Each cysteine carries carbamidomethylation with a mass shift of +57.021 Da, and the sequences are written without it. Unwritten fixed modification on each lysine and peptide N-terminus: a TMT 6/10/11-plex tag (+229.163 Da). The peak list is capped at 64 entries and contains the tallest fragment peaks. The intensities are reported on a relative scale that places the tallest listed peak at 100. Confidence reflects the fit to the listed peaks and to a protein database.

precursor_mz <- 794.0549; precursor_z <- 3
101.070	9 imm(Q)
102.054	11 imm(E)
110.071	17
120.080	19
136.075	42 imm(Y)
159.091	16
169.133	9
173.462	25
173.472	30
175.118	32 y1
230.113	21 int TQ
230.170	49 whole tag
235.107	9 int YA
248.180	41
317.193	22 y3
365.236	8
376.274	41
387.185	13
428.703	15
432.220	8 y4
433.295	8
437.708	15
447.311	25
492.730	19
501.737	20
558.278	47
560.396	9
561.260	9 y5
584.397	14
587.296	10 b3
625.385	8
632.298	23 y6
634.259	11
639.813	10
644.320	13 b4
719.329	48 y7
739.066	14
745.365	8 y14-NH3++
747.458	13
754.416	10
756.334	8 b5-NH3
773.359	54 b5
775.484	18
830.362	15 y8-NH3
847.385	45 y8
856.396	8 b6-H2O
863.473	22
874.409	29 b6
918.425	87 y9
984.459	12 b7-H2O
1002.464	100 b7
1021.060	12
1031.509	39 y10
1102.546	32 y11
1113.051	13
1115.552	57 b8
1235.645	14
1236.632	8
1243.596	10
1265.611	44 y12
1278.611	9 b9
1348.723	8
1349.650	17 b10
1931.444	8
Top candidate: DQNGETQIYAIAQSAEDAAR [confident, 99%]
Formula: C96[13C]4H159N28[15N]O38
Calculated mass: 2379.1505 Da
Precursor mass error: -3.2 ppm
Cleavages seen: 16 of 19
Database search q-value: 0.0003
Species: Chaetomium thermophilum
Order not shown by the fragments: D1-N3

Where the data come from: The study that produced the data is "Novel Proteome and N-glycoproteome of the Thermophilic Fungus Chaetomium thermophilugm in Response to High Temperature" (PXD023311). Organism(s): Thermochaetoides thermophila. Recorded for this sample: strain: CGMCC 3.17990; material: mycelium; medium: CCM medium; time: 3 days growth; temperature: 30, 50 and 55 °C mixed in one TMT set; fraction: 4. Protease: trypsin. Spectra were acquired by HCD fragmentation; the instrument was Q Exactive Plus.